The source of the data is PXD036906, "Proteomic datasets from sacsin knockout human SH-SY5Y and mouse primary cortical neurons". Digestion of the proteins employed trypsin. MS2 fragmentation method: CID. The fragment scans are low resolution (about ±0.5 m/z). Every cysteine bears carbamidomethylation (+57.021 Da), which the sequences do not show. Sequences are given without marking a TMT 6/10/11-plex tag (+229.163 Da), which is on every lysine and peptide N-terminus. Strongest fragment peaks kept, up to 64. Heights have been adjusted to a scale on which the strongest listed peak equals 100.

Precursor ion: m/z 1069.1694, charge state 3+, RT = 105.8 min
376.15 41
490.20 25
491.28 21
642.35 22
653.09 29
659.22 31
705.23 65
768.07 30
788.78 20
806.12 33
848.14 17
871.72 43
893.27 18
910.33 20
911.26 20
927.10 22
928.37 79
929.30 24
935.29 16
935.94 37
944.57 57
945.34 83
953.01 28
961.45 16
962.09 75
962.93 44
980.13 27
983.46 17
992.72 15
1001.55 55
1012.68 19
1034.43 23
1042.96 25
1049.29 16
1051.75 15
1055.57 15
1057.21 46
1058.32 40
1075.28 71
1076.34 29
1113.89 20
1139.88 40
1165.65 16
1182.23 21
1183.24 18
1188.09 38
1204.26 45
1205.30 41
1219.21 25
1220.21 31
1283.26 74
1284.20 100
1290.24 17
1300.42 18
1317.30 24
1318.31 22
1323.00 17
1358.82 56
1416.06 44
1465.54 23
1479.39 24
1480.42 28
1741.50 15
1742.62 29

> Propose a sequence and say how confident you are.
SDSSVTSSSDTPVDFFLEFCDYNK
Probability: 99%

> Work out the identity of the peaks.
376.15 [y1], 490.20 [y2], 642.35 [b11^2], 653.09 [y3], 659.22 [y8^2], 705.23 [b5], 768.07 [y4], 788.78 [b14-18^2], 806.12 [b6], 871.72 [b15^2], 893.27 [b7], 910.33 [y5-18], 928.37 [y5], 929.30 [y5 M+1], 935.94 [b16-18^2], 945.34 [b16^2], 962.09 [y13^2], 980.13 [b8], 1001.55 [b17^2], 1012.68 [y14^2], 1049.29 [b9-18], 1075.28 [y6], 1076.34 [y6 M+1], 1113.89 [y16^2], 1139.88 [b19^2], 1182.23 [b10], 1183.24 [b10 M+1], 1204.26 [y7], 1205.30 [y7 M+1], 1219.21 [b20^2], 1283.26 [b11], 1300.42 [y20^2 or y8-17], 1317.30 [y8], 1318.31 [y8 M+1], 1358.82 [b22^2], 1416.06 [b23^2], 1479.39 [b13], 1480.42 [b13 M+1], 1741.50 [b15]

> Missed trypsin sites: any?
None present.

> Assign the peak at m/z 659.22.
m/z: 659.22 | Ion: y8^2 | Description: the last 8 residues (LEFCDYNK), charge 2+

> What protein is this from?
Fascin (Fscn1, Q61553), residues 437 to 460.

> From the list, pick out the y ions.
y1, y2, y3, y4, y5, y6, y7, y8, y13, y14 and y16.